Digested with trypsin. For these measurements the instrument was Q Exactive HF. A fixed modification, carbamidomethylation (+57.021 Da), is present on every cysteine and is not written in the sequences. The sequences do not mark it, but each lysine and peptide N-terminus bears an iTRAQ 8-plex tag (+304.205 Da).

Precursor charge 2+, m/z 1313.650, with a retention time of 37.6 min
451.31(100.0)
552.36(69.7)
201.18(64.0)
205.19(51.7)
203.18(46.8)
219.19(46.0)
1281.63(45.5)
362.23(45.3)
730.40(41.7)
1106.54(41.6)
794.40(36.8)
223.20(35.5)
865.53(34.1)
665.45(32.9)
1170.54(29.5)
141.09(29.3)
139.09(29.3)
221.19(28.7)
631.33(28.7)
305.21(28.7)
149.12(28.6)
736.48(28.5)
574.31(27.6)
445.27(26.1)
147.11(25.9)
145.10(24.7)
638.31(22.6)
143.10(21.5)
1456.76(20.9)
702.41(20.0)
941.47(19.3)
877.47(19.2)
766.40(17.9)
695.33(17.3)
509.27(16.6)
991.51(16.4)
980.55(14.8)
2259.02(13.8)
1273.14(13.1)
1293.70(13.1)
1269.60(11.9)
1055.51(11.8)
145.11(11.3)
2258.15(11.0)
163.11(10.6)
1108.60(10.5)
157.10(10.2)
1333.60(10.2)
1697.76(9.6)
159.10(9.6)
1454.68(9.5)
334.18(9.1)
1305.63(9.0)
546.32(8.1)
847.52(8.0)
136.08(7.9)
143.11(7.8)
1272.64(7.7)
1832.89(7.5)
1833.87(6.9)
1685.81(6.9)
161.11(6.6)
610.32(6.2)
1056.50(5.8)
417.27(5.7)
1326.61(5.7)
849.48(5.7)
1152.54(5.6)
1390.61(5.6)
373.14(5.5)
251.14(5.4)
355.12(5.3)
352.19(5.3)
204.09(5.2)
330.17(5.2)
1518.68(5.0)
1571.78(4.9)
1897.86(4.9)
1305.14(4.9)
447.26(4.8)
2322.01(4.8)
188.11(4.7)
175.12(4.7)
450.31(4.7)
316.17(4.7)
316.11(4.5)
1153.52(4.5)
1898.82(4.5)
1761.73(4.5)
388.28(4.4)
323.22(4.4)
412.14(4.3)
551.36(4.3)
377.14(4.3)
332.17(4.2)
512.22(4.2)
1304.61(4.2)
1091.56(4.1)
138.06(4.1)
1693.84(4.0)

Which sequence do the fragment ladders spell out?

Neutral mass 2625.285 Da (precursor m/z 1313.650, 2+).

y ladder as read from the C-terminus, with water plus a proton (19.018) as the base:
y1 451.31: +432.29 = K(+304.21)
y2 552.36: +101.05 = T
y3 665.45: +113.09 = L/I
y4 736.48: +71.03 = A
y5 865.53: +129.05 = E
y6 980.55: +115.02 = D
y7 1108.60: +128.05 = Q
y9 1293.70: +185.10 = a gap that fits A + N, or G + Q (order open)
y10 1456.76: +163.06 = Y
y11 1571.78: +115.02 = D
y12 1685.81: +114.03 = N
y13 1832.89: +147.08 = F
From: last y ion; to: whole peptide (MH+); difference: 793.40 = a gap, left open

For the b series, read from the N-terminus and start from a proton (1.007):
b1 362.23: +361.22 = G with the terminal +304.21
b2 509.27: +147.04 = M(+15.99)
b3 638.31: +129.04 = E
b4 695.33: +57.02 = G
b5 794.40: +99.07 = V
b6 941.47: +147.07 = F
b7 1055.51: +114.04 = N
b8 1170.54: +115.03 = D
b9 1333.60: +163.06 = Y
b10 1390.61: +57.01 = G
b11 1518.68: +128.07 = Q

For the matched peptide, GM(ox)EGVFNDYGQQDEALTK, the calculated mass is 2625.284 Da. These steps cannot tell L from I.

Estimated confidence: 0.99
Explained peaks:
  451.31 y1
  552.36 y2
  362.23 b1
  730.40 b5-CH4SO
  1106.54 b8-CH4SO
  794.40 b5
  865.53 y5
  665.45 y3
  1170.54 b8
  631.33 b4-CH4SO
  736.48 y4
  574.31 b3-CH4SO
  445.27 b2-CH4SO
  638.31 b3
  1456.76 y10
  941.47 b6
  877.47 b6-CH4SO
  766.40 a5
  695.33 b4
  509.27 b2
  991.51 b7-CH4SO
  980.55 y6
  1293.70 y9
  1269.60 b9-CH4SO
  1055.51 b7
  1108.60 y7
  1333.60 b9
  1697.76 b13-CH4SO
  1454.68 b11-CH4SO
  847.52 y5-H2O
  136.08 Imm-Y
  1832.89 y13
  1685.81 y12
  610.32 a3
  1326.61 b10-CH4SO
  1390.61 b10
  373.14 internal-QDE
  355.12 internal-QDE-H2O
  1518.68 b11
  1571.78 y11
  1305.14 p-NH3^2+
  316.11 internal-DEA
  1153.52 b8-NH3
  377.14 internal-FND